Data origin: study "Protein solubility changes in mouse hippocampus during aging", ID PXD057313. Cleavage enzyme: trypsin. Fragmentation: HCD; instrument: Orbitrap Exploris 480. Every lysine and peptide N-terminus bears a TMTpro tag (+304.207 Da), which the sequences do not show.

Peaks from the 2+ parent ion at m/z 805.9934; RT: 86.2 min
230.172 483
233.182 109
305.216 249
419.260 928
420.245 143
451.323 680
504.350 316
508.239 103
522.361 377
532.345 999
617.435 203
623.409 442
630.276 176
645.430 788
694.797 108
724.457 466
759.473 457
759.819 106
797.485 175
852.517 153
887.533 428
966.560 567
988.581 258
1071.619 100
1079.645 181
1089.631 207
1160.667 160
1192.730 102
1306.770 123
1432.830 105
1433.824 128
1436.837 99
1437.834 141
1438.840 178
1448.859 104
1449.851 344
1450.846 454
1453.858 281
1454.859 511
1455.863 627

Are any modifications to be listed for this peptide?
No, none.

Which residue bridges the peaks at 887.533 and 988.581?
The difference is 101.048, which corresponds to threonine (T), residue mass 101.048.

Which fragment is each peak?
y1+ at 451.323; y2+ at 522.361; y3+ at 623.409; y4+ at 724.457; y5+ at 852.517; y6+ at 966.560; y7+ at 1079.645; y8+ at 1192.730; b1+ at 419.260; b2+ at 532.345; b3+ at 645.430; b4+ at 759.473; b5+ at 887.533; b6+ at 988.581; b7+ at 1089.631; b8+ at 1160.667; b7-H2O+ at 1071.619; a2+ at 504.350; a3+ at 617.435; precursor-NH3++ at 797.485; intact tag at 305.216

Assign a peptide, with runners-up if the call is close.
1) NLINQTTAK: 99%